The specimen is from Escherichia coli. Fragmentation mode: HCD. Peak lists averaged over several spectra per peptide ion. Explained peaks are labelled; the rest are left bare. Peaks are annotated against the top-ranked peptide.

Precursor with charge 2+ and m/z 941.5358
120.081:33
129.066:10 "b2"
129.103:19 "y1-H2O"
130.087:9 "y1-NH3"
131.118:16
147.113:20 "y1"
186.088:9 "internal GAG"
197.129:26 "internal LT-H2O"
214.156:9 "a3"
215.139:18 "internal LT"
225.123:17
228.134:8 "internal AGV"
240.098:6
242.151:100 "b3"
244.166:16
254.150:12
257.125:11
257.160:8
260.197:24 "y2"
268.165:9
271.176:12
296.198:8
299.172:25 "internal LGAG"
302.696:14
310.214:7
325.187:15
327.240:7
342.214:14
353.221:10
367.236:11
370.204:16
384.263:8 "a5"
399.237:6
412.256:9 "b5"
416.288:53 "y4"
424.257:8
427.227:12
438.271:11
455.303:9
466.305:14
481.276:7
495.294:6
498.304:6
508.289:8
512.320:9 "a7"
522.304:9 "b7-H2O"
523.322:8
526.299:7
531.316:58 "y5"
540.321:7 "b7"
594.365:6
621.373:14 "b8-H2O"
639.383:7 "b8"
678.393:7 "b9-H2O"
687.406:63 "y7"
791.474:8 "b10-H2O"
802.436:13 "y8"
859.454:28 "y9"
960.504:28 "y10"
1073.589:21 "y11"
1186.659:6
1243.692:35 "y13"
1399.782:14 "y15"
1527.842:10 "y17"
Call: GALLGAGVGLLTGN[Deamidated]GVN[Deamidated]GVLK (very strong)
Mods: deamidation on N14 and deamidation on N17
Molecular formula: C83H144N22O27
Matched intensity: 66%
Order not shown by the fragments: G1-A2, G9-L10, G15-V16, G18-V19